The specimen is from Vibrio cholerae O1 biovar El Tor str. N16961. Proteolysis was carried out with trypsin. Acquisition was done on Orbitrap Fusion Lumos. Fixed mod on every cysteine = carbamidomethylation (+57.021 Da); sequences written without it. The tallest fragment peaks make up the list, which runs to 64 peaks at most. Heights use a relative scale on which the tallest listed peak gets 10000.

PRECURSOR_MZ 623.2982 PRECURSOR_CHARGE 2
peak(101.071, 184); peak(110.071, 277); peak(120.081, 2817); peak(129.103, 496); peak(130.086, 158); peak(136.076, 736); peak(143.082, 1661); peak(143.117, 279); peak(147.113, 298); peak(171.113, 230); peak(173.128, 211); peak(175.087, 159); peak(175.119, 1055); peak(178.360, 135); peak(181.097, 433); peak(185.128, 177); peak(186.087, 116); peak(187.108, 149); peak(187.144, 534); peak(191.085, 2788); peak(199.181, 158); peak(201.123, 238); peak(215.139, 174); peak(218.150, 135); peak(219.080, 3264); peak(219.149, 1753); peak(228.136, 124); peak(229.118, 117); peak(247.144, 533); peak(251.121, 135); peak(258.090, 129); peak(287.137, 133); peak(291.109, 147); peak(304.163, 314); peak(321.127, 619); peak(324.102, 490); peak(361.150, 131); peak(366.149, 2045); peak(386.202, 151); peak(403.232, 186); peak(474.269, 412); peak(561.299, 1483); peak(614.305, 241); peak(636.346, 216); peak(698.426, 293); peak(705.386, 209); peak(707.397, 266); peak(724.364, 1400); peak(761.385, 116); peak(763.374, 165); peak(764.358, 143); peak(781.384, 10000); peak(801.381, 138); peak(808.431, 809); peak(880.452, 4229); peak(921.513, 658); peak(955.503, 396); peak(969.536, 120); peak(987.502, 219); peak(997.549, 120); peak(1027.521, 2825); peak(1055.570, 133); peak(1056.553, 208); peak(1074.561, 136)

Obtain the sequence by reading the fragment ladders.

A precursor at m/z 623.2982 with charge 2+ means a neutral mass of 1244.582 Da.

y ladder, starting at 19.018 for water plus a proton, read from the C-terminus:
y1 175.119: +156.101 = R
y2 304.163: +129.044 = E
y3 403.232: +99.069 = V
y4 474.269: +71.037 = A
y5 561.299: +87.030 = S
y6 724.364: +163.065 = Y
y7 781.384: +57.020 = G
y8 880.452: +99.068 = V
y9 1027.521: +147.069 = F
From: last y ion; to: whole peptide (MH+); difference: 218.07 = a gap (could be A + M(+15.99), or M + S, in either order)

b ladder as read from the N-terminus, with a proton (1.007) as the base:
b2 219.080: +218.073 = a gap (could be A + M(+15.99), or M + S, in either order)
b3 366.149: +147.069 = F

Reading, N- to C-terminus: {218.073}FVGYSAVER (unresolved stretches are given as masses).

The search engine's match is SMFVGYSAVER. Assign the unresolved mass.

The gap of 218.073 is SM, calculated 218.073.
Total: 1244.586 Da calculated, 1244.582 Da from the precursor.

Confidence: confident
Matched peaks:
781.384 → y7
880.452 → y8
219.080 → b2
1027.521 → y9
120.081 → immonium F
191.085 → a2
366.149 → b3
219.149 → int FV-CO
561.299 → y5
724.364 → y6
175.119 → y1
136.076 → immonium Y
247.144 → int FV
474.269 → y4
304.163 → y2
143.117 → int AV-CO
201.123 → int VE-CO
171.113 → int AV
403.232 → y3
763.374 → y7-H2O
386.202 → y3-NH3
764.358 → y7-NH3
287.137 → y2-NH3
229.118 → int VE